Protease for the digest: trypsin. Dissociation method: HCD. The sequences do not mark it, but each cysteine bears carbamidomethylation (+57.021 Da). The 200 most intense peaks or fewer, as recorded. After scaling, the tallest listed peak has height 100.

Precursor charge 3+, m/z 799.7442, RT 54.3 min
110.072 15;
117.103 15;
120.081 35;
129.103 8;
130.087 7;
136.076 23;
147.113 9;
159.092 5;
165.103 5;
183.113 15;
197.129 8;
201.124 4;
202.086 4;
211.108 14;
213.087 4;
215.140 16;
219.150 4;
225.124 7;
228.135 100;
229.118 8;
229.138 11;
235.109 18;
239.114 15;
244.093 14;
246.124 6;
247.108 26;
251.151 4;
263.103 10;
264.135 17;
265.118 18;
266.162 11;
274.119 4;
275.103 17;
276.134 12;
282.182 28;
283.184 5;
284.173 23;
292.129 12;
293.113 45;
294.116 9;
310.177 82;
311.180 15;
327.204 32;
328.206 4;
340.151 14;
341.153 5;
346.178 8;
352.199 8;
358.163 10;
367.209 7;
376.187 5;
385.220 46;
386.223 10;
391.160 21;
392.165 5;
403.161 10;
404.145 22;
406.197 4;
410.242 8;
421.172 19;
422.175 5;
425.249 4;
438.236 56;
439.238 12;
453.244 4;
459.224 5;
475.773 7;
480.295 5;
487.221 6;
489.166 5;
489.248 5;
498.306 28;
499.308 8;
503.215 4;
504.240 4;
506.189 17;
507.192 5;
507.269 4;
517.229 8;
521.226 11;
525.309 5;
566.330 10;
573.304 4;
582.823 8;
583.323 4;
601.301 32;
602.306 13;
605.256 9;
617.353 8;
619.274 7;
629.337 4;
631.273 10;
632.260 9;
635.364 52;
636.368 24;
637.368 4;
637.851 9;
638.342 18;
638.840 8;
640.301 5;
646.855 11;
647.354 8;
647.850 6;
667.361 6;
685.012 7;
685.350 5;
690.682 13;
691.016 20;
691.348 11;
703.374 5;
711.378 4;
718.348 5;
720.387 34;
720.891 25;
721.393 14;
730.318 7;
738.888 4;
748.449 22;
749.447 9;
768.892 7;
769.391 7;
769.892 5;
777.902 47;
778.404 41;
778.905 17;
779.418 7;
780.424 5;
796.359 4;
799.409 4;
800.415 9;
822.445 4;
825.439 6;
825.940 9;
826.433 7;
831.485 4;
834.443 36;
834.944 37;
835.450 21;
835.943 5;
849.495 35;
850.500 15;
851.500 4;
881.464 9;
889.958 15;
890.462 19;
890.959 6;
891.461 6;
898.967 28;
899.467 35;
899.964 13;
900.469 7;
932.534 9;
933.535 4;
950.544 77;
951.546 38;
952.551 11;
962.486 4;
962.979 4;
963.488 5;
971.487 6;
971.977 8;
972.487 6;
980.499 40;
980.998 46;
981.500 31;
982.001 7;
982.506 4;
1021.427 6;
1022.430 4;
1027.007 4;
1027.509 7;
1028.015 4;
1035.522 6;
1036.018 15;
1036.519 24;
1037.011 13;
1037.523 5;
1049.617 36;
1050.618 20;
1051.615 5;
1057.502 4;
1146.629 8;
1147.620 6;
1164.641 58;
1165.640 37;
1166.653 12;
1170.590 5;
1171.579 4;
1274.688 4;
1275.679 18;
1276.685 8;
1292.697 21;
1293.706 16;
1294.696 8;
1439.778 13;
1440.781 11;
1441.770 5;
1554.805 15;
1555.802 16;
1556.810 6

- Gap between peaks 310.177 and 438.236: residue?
  The residue matching the gap of 128.059 is glutamine (Q), residue mass 128.059.

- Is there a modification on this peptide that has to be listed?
  Yes. To be listed: cyclisation to pyroglutamate on the N-terminus.

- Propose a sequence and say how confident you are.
  [Gln->pyro-Glu]-QVVQYEIDFQDVTTLHITHK
Estimated confidence: very strong, 99%

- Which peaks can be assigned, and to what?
  * 110.072 = imm H
* 120.081 = imm F
* 129.103 = y1-H2O
* 130.087 = y1-NH3
* 136.076 = imm Y
* 147.113 = y1
* 183.113 = a2
* 197.129 = int(TL-H2O)
* 201.124 = int(VT)
* 211.108 = b2
* 215.140 = int(TL)
* 228.135 = int(VQ)
* 229.118 = int(ID)
* 229.138 = int(VQ) 13C
* 235.109 = int(DF-CO)
* 239.114 = int(TH)
* 244.093 = int(QD)
* 251.151 = int(LH)
* 263.103 = int(DF)
* 264.135 = int(QY-CO)
* 265.118 = int(YE-CO)
* 266.162 = y2-H2O
* 275.103 = int(YE-H2O)
* 276.134 = int(FQ)
* 282.182 = a3
* 283.184 = a3 13C
* 284.173 = y2
* 292.129 = int(QY)
* 293.113 = int(YE)
* 294.116 = int(YE) 13C
* 310.177 = b3
* 311.180 = b3 13C
* 327.204 = int(VVQ)
* 328.206 = int(VVQ) 13C
* 340.151 = int(EID-H2O)
* 341.153 = int(EID-H2O) 13C
* 352.199 = int(TLH)
* 358.163 = int(EID)
* 367.209 = y3-H2O
* 376.187 = int(IDF)
* 385.220 = y3
* 386.223 = y3 13C
* 391.160 = int(DFQ)
* 392.165 = int(DFQ) 13C
* 403.161 = int(QYE-H2O)
* 406.197 = int(YEI)
* 410.242 = a4
* 421.172 = int(QYE)
* 422.175 = int(QYE) 13C
* 425.249 = y7++
* 438.236 = b4
* 439.238 = b4 13C
* 453.244 = int(TTLH)
* 475.773 = y8++
* 480.295 = y4-H2O
* 498.306 = y4
* 499.308 = y4 13C
* 506.189 = int(DFQD)
* 507.192 = int(DFQD) 13C
* 521.226 = int(YEID)
* 525.309 = y9++
* 573.304 = a5
* 582.823 = y10++
* 583.323 = y10++ 13C
* 601.301 = b5
* 602.306 = b5 13C
* 617.353 = y5-H2O
* 635.364 = y5
* 636.368 = y5 13C
* 637.368 = y5 13C2
* 637.851 = y11-H2O++
* 638.342 = y11-NH3++
* 638.840 = y11-NH3++ 13C
* 646.855 = y11++
* 647.354 = y11++ 13C
* 647.850 = y11++ 13C2
* 711.378 = y12-H2O++
* 720.387 = y12++
* 720.891 = y12++ 13C
* 721.393 = y12++ 13C2
* 748.449 = y6
* 749.447 = y6 13C
* 768.892 = y13-H2O++
* 769.391 = y13-H2O++ 13C
* 769.892 = y13-H2O++ 13C2
* 777.902 = y13++
* 778.404 = y13++ 13C
* 778.905 = y13++ 13C2
* 825.439 = y14-H2O++
* 825.940 = y14-H2O++ 13C
* 831.485 = y7-H2O
* 834.443 = y14++
* 834.944 = y14++ 13C
* 835.450 = y14++ 13C2
* 849.495 = y7
* 850.500 = y7 13C
* 851.500 = y7 13C2
* 889.958 = y15-H2O++
* 890.462 = y15-H2O++ 13C
* 890.959 = y15-H2O++ 13C2
* 891.461 = y15-H2O++ 13C3
* 898.967 = y15++
* 899.467 = y15++ 13C
* 899.964 = y15++ 13C2
* 900.469 = y15++ 13C3
* 932.534 = y8-H2O
* 933.535 = y8-H2O 13C
* 950.544 = y8
* 951.546 = y8 13C
* 952.551 = y8 13C2
* 971.487 = y16-H2O++
* 971.977 = y16-NH3++
* 972.487 = y16-NH3++ 13C
* 980.499 = y16++
* 980.998 = y16++ 13C
* 981.500 = y16++ 13C2
* 982.001 = y16++ 13C3
* 1035.522 = y17-H2O++
* 1036.018 = y17-NH3++
* 1036.519 = y17-NH3++ 13C
* 1037.011 = y17-NH3++ 13C2
* 1049.617 = y9
* 1050.618 = y9 13C
* 1051.615 = y9 13C2
* 1146.629 = y10-H2O
* 1164.641 = y10
* 1165.640 = y10 13C
* 1166.653 = y10 13C2
* 1274.688 = y11-H2O
* 1275.679 = y11-NH3
* 1276.685 = y11-NH3 13C
* 1292.697 = y11
* 1293.706 = y11 13C
* 1439.778 = y12
* 1440.781 = y12 13C
* 1554.805 = y13
* 1555.802 = y13 13C
* 1556.810 = y13 13C2

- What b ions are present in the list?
  b2, b3, b4 and b5.

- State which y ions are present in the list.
  y1, y2, y3, y4, y5, y6, y7, y8, y9, y10, y11, y12, y13, y14, y15 and y16.

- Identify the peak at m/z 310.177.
  m/z 310.177: b3, the first 3 residues (QVV), charge 1+.

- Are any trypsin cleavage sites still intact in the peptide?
  No missed sites.